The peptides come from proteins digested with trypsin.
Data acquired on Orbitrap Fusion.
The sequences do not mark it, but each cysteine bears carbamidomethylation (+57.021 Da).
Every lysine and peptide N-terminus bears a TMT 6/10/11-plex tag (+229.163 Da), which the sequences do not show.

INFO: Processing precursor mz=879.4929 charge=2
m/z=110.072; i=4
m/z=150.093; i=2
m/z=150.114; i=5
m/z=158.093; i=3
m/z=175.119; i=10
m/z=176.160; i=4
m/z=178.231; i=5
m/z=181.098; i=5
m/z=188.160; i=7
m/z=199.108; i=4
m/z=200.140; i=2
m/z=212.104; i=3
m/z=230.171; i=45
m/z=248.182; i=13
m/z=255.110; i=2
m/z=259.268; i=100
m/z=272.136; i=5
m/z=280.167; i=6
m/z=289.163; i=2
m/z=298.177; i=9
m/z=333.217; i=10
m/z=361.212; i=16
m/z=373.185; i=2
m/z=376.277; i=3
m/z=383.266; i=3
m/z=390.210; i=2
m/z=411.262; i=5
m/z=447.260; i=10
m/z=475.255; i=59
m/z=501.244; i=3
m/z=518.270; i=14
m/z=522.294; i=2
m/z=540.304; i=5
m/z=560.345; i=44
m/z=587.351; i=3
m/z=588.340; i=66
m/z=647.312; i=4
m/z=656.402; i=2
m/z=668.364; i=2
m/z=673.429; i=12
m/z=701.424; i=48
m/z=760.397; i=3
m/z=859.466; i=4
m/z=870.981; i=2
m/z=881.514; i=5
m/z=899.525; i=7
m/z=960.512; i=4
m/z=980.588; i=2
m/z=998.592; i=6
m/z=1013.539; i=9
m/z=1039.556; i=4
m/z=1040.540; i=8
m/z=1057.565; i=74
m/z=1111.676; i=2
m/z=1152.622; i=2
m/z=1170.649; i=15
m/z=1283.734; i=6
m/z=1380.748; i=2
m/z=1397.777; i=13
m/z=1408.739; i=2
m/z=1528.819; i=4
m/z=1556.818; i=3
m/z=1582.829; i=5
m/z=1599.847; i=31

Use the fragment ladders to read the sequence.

The precursor appears at m/z 879.4929 with charge 2+; its neutral mass is 1756.971 Da.

y ions: C-terminus first, starting mass water plus a proton (19.018):
y1 175.119: +156.101 = R
y2 289.163: +114.044 = N
y3 390.210: +101.047 = T
y4 518.270: +128.060 = Q
y5 647.312: +129.042 = E
y6 760.397: +113.085 = L/I
y7 859.466: +99.069 = V
y8 960.512: +101.046 = T
y9 1057.565: +97.053 = P
y10 1170.649: +113.084 = L/I
y11 1283.734: +113.085 = L/I
y12 1397.777: +114.043 = N
Step from the last y ion to MH+: 360.20 = M with the terminal +229.16

We read the b series from the N-terminus, starting from a proton (1.007):
b1 361.212: +360.205 = M with the terminal +229.16
b2 475.255: +114.043 = N
b3 588.340: +113.085 = L/I
b4 701.424: +113.084 = L/I
b6 899.525: +198.101 = a gap (could be P + T, in either order)
b7 998.592: +99.067 = V
b8 1111.676: +113.084 = L/I

Spectrum assigned to MNLIPTVIEQTNR (calc. 1756.971 Da). The masses do not tell L from I, so that choice is not read from the ladders.

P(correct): 99%
Assigned peaks: 175.119 y1, 289.163 y2, 390.210 y3, 518.270 y4, 647.312 y5, 760.397 y6, 859.466 y7, 960.512 y8, 1057.565 y9, 1170.649 y10, 1283.734 y11, 1397.777 y12, 361.212 b1, 475.255 b2, 588.340 b3, 701.424 b4, 899.525 b6, 998.592 b7, 1111.676 b8, 158.093 y1-NH3, 272.136 y2-NH3, 373.185 y3-NH3, 501.244 y4-NH3, 1039.556 y9-H2O, 1040.540 y9-NH3, 1380.748 y12-NH3, 881.514 b6-H2O, 980.588 b7-H2O, 333.217 a1, 447.260 a2, 560.345 a3, 673.429 a4, 870.981 prec-NH3 2+, 181.098 internal PT-H2O, 199.108 internal PT, 280.167 internal PTV-H2O, 298.177 internal PTV, 411.262 internal IPTV, 540.304 internal PTVIE, 668.364 internal PTVIEQ, 230.171 intact tag